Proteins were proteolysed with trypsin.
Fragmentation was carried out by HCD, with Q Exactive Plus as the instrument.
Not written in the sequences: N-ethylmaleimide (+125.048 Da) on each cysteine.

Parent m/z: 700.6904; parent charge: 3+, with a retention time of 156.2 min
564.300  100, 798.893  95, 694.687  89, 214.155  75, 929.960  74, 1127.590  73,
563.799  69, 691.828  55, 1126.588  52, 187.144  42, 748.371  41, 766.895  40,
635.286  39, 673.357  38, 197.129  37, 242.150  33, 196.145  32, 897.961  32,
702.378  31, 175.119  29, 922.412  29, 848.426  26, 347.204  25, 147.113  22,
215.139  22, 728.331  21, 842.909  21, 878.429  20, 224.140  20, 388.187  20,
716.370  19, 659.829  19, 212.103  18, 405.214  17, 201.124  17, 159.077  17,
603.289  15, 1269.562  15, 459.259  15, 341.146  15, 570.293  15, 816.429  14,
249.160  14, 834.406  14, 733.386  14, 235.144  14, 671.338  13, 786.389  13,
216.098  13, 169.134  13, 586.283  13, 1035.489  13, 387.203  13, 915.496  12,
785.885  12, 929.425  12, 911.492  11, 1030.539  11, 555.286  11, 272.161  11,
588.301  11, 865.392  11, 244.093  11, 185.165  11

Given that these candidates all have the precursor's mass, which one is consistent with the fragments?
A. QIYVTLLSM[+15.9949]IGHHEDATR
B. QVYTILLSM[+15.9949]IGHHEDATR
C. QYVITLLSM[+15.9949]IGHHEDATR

Candidate A: QIYVTLLSM[+15.9949]IGHHEDATR. Per candidate, the matched b and y ions number 15 for A, 10 for B and 11 for C.

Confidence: firm
Fragment matches:
y1	175.119
int. TL-CO	187.144
int. TL-H2O	197.129
int. VT	201.124
a2	214.155
int. TL	215.139
b2-H2O	224.140
b2	242.150
y3	347.204
b3-H2O	387.203
b3-NH3	388.187
b3	405.214
b5-NH3	588.301
y11-CH4SO++	603.289
y11++	635.286
y12-CH4SO++	659.829
y12++	691.828
precursor-H2O+++	694.687
y13-CH4SO++	716.370
y6	728.331
y13++	748.371
y14-CH4SO++	766.895
y14++	798.893
y15-CH4SO++	816.429
y15++	848.426
y7	865.392
y16-CH4SO++	897.961
y8	922.412
y16++	929.960
y9	1035.489
y11	1269.562